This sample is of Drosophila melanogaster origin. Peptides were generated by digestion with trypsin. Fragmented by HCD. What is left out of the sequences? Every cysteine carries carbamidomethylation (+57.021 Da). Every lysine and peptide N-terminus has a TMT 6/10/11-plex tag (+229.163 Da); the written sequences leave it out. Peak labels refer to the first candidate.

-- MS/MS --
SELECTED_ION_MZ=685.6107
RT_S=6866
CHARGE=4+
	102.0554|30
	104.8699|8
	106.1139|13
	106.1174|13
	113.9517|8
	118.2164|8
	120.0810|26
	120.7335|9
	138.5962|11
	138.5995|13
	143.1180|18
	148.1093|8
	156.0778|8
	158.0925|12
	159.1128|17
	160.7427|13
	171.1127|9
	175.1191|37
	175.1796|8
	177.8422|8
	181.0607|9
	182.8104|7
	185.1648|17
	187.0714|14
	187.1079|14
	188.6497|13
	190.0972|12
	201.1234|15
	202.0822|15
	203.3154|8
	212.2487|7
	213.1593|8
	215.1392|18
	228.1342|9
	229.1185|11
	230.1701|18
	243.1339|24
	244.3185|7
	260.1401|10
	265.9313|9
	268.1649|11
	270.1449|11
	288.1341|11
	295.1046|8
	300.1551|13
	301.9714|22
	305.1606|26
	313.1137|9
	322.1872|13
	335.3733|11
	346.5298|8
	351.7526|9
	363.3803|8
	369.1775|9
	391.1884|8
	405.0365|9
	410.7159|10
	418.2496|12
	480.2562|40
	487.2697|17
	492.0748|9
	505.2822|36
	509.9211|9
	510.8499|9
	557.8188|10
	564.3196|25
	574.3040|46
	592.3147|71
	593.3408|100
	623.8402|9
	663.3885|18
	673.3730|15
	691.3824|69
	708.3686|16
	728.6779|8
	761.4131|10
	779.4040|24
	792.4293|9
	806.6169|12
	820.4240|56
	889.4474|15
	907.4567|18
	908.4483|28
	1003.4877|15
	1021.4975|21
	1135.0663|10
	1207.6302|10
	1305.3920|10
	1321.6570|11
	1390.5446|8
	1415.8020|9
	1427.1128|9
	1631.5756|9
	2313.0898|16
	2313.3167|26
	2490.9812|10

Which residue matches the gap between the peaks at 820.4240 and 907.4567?
They sit 87.0327 apart, and that matches serine (S) (residue mass 87.0320).

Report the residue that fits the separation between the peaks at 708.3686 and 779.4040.
Delta = 71.0354; match: alanine (A) (residue mass 71.0371).

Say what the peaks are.
175.1191 (y1); 322.1872 (y2); 480.2562 (y4); 593.3408 (y5); 708.3686 (y6); 779.4040 (y7); 908.4483 (y8); 1207.6302 (y11); 418.2496 (b2); 505.2822 (b3); 592.3147 (b4); 691.3824 (b5); 820.4240 (b6); 907.4567 (b7); 1021.4975 (b8); 158.0925 (y1-NH3); 305.1606 (y2-NH3); 487.2697 (b3-H2O); 574.3040 (b4-H2O); 673.3730 (b5-H2O); 889.4474 (b7-H2O); 1003.4877 (b8-H2O); 564.3196 (a4); 663.3885 (a5); 792.4293 (a6); 143.1180 (internal GL-CO); 159.1128 (internal SV-CO); 171.1127 (internal GL); 185.1648 (internal LV-CO); 187.0714 (internal EG); 187.1079 (internal SV); 201.1234 (internal VE-CO); 202.0822 (internal SN); 213.1593 (internal LV); 215.1392 (internal LE-CO); 228.1342 (internal NL); 229.1185 (internal VE); 243.1339 (internal LE); 300.1551 (internal LEG); 102.0554 (imm(E)); 120.0810 (imm(F)); 230.1701 (tag ion)

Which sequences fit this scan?
* STSSVESNLEGLVSVLEADLGTFR, probability 0.99